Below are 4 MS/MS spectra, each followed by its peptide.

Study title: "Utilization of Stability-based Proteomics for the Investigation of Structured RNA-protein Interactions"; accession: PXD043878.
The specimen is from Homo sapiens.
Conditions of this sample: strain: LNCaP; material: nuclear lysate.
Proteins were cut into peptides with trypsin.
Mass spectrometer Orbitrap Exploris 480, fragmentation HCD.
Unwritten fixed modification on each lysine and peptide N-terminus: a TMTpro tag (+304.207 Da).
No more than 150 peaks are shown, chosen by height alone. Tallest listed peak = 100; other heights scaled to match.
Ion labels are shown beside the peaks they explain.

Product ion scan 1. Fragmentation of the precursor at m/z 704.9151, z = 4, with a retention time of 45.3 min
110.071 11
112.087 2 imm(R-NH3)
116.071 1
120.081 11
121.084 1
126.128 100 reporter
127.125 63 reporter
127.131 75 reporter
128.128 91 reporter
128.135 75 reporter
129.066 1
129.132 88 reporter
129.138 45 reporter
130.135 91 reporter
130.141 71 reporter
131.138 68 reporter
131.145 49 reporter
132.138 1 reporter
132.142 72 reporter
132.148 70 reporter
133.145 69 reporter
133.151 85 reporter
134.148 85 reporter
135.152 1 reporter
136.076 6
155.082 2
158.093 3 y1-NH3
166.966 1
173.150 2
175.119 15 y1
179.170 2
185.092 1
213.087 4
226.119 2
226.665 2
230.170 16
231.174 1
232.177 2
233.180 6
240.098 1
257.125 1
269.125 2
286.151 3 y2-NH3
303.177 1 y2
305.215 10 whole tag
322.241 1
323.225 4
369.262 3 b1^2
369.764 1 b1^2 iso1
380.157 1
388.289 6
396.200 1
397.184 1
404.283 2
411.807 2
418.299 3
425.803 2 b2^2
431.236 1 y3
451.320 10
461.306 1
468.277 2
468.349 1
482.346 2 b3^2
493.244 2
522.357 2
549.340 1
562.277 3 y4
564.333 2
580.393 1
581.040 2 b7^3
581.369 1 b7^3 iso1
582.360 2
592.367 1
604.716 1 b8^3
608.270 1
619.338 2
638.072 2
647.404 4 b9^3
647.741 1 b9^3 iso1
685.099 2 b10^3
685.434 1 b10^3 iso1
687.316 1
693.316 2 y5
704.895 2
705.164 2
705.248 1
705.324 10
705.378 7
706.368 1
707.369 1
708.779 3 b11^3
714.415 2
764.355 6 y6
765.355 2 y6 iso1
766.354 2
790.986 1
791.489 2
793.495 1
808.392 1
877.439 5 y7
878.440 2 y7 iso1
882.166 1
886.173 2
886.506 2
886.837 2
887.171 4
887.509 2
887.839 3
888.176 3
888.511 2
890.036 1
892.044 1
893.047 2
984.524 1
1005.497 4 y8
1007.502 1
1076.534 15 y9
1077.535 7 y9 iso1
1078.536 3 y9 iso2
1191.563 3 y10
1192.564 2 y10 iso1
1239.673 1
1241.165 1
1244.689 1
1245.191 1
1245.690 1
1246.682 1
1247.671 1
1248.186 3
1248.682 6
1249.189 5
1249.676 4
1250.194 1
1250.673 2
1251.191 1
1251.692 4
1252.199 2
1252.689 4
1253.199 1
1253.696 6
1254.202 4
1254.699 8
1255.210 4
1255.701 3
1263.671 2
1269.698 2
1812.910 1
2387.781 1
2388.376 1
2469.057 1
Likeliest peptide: KLLTEKDAQIAMMQQR (0.99)
Chemical formula: C104[13C]21H217N27[15N]6O34S2; Cleavages seen: 13 of 15; Order not fixed by the main ion series: T4-K6

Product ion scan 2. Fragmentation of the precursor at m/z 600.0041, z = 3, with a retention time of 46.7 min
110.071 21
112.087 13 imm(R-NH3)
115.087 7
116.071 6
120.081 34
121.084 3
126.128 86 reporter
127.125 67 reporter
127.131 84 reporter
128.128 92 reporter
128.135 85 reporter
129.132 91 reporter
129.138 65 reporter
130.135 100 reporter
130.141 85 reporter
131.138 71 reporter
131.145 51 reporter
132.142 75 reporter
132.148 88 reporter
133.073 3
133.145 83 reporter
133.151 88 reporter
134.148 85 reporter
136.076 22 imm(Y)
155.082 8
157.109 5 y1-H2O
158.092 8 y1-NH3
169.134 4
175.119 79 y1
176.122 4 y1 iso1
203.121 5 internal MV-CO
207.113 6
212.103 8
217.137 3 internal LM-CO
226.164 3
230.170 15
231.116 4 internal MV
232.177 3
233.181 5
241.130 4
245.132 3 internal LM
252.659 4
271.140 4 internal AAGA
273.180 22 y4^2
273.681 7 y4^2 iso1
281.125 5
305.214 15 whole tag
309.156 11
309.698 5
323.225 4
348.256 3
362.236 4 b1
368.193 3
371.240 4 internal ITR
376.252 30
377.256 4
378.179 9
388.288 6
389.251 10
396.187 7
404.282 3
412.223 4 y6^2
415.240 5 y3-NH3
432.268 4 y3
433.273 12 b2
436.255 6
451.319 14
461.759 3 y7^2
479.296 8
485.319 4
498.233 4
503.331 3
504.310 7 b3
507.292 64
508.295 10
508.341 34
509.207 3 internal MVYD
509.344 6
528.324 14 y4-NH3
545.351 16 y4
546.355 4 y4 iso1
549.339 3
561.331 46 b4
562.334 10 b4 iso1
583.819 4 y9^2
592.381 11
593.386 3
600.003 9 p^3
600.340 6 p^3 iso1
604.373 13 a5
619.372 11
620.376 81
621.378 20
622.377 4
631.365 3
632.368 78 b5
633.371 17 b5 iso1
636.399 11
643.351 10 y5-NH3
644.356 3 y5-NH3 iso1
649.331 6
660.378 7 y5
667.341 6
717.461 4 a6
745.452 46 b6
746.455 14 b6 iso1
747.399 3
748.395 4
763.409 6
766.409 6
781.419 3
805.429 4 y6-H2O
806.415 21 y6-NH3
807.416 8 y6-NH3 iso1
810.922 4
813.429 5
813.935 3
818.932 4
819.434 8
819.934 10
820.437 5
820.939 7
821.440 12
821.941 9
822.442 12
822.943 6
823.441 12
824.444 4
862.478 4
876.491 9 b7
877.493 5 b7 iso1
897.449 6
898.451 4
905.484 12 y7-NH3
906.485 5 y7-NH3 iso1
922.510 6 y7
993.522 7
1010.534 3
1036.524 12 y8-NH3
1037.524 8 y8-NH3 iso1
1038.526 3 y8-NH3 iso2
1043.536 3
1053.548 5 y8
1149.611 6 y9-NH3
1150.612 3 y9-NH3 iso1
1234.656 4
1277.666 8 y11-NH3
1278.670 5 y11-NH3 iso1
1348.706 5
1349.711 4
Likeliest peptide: GAAGALMVYDITRR (0.99)
Chemical formula: C72[13C]7H133N21[15N]2O22S; Cleavages seen: 12 of 13; Order not fixed by the main ion series: T12-R13

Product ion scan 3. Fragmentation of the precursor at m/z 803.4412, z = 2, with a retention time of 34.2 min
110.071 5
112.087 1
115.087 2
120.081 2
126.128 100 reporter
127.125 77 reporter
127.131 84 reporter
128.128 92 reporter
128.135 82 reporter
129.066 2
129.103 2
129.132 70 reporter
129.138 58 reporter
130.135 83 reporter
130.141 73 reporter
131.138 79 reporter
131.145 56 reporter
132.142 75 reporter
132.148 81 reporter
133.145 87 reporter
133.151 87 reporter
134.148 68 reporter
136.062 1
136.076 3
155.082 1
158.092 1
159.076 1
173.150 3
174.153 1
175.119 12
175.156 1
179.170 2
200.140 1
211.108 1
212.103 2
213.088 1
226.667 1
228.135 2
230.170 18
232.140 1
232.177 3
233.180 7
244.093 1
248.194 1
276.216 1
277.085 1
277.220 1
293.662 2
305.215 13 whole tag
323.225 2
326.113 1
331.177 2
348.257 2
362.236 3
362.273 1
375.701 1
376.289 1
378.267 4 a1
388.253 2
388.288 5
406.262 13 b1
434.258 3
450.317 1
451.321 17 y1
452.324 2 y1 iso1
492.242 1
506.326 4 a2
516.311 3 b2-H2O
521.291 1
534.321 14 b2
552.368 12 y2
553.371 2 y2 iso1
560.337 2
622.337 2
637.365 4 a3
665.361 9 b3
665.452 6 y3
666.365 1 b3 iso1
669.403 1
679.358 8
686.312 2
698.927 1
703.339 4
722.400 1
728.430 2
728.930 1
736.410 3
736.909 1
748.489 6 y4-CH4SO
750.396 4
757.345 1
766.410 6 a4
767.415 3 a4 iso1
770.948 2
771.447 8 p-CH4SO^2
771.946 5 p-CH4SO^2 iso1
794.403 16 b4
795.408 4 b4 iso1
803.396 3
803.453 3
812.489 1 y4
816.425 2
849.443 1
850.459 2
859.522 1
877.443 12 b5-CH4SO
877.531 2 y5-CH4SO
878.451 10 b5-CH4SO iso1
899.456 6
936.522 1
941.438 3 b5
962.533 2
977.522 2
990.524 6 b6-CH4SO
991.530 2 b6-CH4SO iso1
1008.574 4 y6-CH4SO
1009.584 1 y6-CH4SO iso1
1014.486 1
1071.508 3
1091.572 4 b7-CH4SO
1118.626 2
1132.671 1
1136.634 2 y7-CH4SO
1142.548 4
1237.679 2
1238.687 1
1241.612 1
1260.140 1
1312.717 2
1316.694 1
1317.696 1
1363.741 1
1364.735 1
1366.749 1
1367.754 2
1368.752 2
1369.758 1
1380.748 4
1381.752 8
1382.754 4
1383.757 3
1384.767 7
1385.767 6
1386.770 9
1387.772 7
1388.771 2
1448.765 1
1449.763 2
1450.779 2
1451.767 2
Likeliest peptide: TQMEM[Oxidation]LTK (0.99)
Chemical formula: C56[13C]14H122N12[15N]4O21S2; Cleavages seen: 7 of 7; Order not fixed by the main ion series: none

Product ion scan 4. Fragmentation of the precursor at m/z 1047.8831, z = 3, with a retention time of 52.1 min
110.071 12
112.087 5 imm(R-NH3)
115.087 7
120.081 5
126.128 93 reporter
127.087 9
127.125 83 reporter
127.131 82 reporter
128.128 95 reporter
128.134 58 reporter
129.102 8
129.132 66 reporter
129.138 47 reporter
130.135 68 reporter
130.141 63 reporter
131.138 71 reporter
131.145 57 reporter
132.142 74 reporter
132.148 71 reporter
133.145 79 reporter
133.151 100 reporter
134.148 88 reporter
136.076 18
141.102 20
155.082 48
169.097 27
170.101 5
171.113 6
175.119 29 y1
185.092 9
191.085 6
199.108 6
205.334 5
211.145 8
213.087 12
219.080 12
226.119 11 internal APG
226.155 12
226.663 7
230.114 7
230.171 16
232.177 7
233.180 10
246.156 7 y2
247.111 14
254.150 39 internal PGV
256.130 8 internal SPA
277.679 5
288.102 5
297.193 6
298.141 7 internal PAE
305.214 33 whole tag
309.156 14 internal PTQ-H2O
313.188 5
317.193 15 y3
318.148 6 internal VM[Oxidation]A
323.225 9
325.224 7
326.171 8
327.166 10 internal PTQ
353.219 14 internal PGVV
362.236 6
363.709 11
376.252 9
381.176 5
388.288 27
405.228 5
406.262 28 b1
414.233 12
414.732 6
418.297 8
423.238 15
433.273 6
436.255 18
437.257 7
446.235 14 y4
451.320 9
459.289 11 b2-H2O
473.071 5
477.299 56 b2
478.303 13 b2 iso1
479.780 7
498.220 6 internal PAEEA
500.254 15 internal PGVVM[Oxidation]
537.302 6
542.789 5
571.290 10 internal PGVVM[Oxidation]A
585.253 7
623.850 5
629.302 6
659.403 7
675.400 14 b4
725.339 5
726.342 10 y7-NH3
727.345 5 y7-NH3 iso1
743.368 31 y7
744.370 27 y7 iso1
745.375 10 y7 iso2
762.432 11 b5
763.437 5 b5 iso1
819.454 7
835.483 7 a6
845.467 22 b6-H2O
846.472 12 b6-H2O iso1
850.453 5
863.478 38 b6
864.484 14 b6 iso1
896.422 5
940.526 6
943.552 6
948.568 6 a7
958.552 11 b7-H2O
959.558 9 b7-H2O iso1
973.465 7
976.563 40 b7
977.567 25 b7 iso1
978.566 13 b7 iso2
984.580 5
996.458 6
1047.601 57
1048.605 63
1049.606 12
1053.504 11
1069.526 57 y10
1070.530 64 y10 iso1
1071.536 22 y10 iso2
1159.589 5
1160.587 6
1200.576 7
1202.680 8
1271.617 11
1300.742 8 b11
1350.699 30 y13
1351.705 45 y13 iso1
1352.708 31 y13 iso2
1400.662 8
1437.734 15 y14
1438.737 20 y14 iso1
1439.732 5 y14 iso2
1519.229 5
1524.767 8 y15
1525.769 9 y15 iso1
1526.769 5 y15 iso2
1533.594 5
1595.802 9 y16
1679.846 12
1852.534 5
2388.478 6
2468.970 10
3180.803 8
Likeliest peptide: TAPTSTIAPGVVM[Oxidation]ASSPALPTQPAEEAAR (0.99)
Chemical formula: C129[13C]7H226N34[15N]2O46S; Cleavages seen: 17 of 28; Order not fixed by the main ion series: P3-T4, A8-V11, V12-M13, P17-L19, P20-Q22, P23-E25